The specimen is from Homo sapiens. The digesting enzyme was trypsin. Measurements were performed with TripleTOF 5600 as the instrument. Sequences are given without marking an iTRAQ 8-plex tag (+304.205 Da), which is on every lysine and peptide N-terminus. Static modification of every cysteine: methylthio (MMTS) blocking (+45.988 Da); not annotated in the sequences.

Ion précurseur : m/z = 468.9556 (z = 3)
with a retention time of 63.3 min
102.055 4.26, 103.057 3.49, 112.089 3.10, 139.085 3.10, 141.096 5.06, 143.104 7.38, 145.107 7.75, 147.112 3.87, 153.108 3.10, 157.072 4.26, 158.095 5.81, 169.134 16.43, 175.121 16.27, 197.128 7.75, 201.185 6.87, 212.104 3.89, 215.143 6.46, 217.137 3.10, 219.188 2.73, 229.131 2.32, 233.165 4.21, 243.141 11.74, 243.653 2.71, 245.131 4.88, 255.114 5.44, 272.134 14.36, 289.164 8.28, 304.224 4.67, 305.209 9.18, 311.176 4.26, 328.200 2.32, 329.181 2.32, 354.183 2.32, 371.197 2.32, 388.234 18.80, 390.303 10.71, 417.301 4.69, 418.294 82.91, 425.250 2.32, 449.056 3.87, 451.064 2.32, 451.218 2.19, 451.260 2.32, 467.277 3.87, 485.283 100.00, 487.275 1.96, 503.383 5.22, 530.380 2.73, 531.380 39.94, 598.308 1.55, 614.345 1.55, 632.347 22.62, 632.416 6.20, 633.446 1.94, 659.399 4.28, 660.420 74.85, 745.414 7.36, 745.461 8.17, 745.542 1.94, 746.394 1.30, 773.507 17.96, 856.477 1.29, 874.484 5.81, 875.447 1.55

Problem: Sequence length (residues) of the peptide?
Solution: Residues: 9.

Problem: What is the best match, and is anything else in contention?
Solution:
- LLELFPVNR (99%)

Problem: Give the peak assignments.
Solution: 485.283 [y4]; 418.294 [b1]; 660.420 [b3]; 531.380 [b2]; 632.347 [y5]; 388.234 [y3]; 773.507 [b4]; 169.134 [internal PV-CO]; 175.121 [y1]; 272.134 [y2-NH3]; 243.141 [y4^2]; 390.303 [a1]; 289.164 [y2]; 197.128 [internal PV]; 158.095 [y1-NH3]; 874.484 [y7]; 503.383 [a2]; 245.131 [internal FP]; 102.055 [imm(E)]; 371.197 [y3-NH3]; 856.477 [y7-H2O]

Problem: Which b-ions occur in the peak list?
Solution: b1, b2, b3 and b4.